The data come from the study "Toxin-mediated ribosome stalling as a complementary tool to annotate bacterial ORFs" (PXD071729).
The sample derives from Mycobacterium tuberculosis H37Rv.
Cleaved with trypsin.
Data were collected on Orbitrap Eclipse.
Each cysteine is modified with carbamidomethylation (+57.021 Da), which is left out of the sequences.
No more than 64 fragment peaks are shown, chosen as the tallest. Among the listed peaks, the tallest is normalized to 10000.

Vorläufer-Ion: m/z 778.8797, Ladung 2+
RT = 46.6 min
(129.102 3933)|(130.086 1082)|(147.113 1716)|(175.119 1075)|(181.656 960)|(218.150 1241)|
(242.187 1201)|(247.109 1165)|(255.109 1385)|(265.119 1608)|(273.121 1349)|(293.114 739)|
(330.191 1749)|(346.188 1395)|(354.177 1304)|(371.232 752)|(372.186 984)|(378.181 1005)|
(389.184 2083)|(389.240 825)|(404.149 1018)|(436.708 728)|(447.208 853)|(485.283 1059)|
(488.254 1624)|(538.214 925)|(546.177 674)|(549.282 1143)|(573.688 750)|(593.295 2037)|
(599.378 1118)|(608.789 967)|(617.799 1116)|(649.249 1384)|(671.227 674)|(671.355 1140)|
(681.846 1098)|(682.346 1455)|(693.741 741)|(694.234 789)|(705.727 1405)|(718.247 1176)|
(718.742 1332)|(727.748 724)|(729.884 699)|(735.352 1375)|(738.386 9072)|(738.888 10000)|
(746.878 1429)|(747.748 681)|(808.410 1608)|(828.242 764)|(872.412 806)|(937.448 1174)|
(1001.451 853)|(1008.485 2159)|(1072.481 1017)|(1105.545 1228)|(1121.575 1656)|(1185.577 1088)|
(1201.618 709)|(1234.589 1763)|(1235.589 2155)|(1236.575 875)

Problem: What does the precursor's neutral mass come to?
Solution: 1555.745 Da; that is (m/z − 1.00728) times 2.

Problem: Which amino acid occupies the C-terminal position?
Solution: R = arginine.

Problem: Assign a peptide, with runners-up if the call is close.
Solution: GNTVLAEHADGGM(ox)LR (confidence 99%)

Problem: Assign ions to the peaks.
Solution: 175.12 = y1, 255.11 = b3-H2O, 273.12 = b3, 354.18 = b4-H2O, 372.19 = b4, 436.71 = y8++, 485.28 = y5-CH4SO, 549.28 = y5, 593.30 = y11++, 671.36 = y7-CH4SO, 735.35 = y7, 746.88 = precursor-CH4SO++, 808.41 = y8-CH4SO, 872.41 = y8, 937.45 = y9-CH4SO, 1001.45 = y9, 1008.49 = b10, 1072.48 = y10, 1121.58 = y11-CH4SO, 1185.58 = y11